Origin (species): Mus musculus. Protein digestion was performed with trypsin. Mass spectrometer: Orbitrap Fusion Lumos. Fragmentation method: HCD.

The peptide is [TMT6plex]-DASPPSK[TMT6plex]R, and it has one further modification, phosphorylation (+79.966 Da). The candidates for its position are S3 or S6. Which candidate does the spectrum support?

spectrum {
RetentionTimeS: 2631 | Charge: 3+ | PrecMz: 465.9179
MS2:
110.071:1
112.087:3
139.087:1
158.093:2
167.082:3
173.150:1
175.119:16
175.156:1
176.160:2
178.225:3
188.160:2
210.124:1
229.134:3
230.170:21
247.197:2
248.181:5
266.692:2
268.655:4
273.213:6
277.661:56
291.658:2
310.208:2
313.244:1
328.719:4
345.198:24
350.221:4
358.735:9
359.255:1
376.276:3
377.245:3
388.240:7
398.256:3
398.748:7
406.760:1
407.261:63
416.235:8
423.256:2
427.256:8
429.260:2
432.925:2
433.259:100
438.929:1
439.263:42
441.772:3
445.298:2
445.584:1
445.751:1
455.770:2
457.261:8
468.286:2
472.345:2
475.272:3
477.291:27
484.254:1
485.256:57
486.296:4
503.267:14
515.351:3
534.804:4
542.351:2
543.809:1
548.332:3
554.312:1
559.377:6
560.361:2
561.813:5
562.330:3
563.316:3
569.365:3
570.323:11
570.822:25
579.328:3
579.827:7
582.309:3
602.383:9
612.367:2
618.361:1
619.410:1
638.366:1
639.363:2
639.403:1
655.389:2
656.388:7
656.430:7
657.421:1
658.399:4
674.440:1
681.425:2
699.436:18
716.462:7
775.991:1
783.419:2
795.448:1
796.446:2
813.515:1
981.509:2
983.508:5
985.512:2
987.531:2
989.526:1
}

[TMT6plex]-DAS[Phospho]PPSK[TMT6plex]R, with S3 as the site. y4 2+ at 358.735, y5 2+ at 407.261 and y4 at 716.462 can be matched with the modification on S3, but not with it on S6.

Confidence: 99%
Ion assignments: 112.087 immonium R-NH3; 158.093 y1-NH3; 175.119 y1; 230.170 whole tag; 266.692 y2 2+; 310.208 y3 2+; 345.198 b1; 350.221 y4-NH3 2+; 358.735 y4 2+; 388.240 a2; 398.256 y5-H2O 2+; 398.748 y5-NH3 2+; 407.261 y5 2+; 416.235 b2; 433.259 precursor-H3PO4 3+; 441.772 y6-H3PO4 2+; 445.298 int SK[TMT6plex]; 477.291 y7-H3PO4 2+; 485.256 b3-H3PO4; 515.351 y2-NH3; 542.351 int PSK[TMT6plex]; 562.330 b7-H3PO4 2+; 582.309 b4-H3PO4; 602.383 y3-NH3; 619.410 y3; 639.403 int PPSK[TMT6plex]; 699.436 y4-NH3; 716.462 y4; 813.515 y5